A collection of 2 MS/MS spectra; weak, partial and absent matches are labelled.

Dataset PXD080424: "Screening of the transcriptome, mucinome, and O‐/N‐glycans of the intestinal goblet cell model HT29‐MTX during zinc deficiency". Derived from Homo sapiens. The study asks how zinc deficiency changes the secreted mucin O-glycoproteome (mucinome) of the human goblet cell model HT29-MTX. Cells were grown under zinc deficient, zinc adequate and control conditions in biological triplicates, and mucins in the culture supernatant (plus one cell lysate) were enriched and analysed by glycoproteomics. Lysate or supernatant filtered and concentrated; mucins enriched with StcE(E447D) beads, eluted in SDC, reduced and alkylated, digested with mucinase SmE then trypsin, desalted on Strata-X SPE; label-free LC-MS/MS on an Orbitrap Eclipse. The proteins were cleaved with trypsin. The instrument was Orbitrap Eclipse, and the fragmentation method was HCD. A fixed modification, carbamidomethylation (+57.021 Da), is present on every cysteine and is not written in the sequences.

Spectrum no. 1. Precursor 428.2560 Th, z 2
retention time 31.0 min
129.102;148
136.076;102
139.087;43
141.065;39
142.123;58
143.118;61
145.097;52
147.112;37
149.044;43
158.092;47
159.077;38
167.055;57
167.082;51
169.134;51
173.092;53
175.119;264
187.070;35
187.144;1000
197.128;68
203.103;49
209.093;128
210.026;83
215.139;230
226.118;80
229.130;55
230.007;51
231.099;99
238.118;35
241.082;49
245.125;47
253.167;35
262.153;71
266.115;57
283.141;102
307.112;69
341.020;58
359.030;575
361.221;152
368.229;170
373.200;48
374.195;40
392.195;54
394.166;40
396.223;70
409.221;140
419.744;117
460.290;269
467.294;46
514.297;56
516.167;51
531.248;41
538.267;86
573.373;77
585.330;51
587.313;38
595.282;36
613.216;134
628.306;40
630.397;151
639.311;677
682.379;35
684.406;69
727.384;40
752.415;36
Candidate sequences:
1) KN(-17.03)GIVVSR: favoured
Peaks accounted for:
y1 175.119
y2 262.153
y3 361.221
y4 460.290
y5 573.373
y6 630.397
b2 226.118
b3 283.141
b4 396.223
y1-NH3 158.092
y2-NH3 245.125
b2-NH3 209.093
b3-NH3 266.115
a4 368.229
p-NH3++ 419.744

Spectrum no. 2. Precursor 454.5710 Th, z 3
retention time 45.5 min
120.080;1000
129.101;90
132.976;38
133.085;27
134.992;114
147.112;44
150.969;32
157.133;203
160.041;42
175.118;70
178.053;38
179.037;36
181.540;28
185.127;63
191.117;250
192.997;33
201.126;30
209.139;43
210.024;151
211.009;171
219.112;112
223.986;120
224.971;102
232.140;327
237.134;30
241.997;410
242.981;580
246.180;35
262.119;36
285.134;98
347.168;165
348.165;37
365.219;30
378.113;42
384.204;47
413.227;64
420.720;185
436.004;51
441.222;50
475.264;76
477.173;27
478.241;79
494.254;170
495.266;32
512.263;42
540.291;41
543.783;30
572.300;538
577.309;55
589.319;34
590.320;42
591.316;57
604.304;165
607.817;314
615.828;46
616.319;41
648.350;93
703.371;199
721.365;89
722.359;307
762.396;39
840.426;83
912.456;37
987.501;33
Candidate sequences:
1) FAGVFHVEKN(+0.98)GR: secure
Bond coverage: 11 of 11; Protein: CD44 antigen (CD44, P16070)
Peaks accounted for:
y1 175.118
y2 232.140
y3 347.168
y4 475.264
y5 604.304
y6 703.371
y7 840.426
y7++ 420.720
y8 987.501
y8++ 494.254
y9++ 543.783
y10++ 572.300
y11++ 607.817
b2 219.112
a2 191.117
int(HV-CO) 209.139
int(HV) 237.134
int(FH) 285.134
int(VFH) 384.204
int(GVFH) 441.222
immonium F 120.080